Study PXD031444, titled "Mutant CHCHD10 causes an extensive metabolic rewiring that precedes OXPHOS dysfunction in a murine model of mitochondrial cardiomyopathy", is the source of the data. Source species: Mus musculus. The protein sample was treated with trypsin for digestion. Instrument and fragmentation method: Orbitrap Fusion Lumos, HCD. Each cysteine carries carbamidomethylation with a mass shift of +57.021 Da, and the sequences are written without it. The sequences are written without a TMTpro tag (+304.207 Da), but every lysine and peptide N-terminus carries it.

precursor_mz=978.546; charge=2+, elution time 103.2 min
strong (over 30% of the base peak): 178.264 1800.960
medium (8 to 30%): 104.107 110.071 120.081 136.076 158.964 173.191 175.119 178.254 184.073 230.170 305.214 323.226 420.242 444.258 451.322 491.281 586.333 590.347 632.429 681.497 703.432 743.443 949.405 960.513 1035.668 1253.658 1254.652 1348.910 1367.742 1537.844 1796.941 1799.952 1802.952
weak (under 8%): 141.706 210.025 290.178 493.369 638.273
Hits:
1. DAVLFFSESLVPTAR	99%
Modifications: only the fixed ones
Elemental formula: C84[13C]7H143N19[15N]2O26
Matched intensity: 29%
Bond coverage: 7 of 14
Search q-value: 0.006
Observed mass: 1955.077 Da
Stretches of unproven order: F5-E8, S9-V11, P12-A14
Fragment matches:
y1	175.119
b1	420.242
b3	590.347
b2	491.281
b4	703.432
tag ion	305.214
y11 13C	1254.652
imm. F	120.081
y4	444.258
y7	743.443
y11	1253.658